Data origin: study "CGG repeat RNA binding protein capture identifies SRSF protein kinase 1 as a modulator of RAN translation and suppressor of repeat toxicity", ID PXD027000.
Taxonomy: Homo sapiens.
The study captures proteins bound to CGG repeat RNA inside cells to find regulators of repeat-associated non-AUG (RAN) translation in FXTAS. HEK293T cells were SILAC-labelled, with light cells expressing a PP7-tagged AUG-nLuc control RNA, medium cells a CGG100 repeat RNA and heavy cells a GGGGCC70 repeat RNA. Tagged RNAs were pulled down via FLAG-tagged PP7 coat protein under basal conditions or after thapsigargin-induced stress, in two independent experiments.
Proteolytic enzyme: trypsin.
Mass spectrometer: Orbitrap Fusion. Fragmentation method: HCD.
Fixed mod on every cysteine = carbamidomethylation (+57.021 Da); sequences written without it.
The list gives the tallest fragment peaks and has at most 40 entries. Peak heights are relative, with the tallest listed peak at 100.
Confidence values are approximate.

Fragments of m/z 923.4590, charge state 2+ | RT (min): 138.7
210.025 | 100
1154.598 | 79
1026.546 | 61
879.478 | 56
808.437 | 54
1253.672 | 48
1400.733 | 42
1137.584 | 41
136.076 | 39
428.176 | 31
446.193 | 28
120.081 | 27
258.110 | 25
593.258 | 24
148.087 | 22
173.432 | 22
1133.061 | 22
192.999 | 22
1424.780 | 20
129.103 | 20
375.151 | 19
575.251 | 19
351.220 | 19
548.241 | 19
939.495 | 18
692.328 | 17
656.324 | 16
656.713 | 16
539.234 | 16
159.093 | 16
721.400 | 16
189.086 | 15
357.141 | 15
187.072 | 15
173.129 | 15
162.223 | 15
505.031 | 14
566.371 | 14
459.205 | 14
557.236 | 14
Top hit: STGEAFVQFASQEIAEK[+4.0251], probability 99%
Mods: a SILAC label on K17
Chemical formula: C81H120[2H]4N20O29
Calculated monoisotopic mass: 1844.9094 Da
Precursor mass error: -3.2 ppm
Cleavages seen: 10 of 16
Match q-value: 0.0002
Measured neutral mass: 1844.903 Da
Peak labels: F immonium (120.081); internal-GE (187.072); b2 (189.086); internal-QE (258.110); y3 (351.220); b4-H2O (357.141); b4 (375.151); b5-H2O (428.176); b5 (446.193); b6-H2O (575.251); b6 (593.258); b7 (692.328); y6 (721.400); y7 (808.437); y8 (879.478); y9 (1026.546); y10-NH3 (1137.584); y10 (1154.598); y11 (1253.672); y12 (1400.733)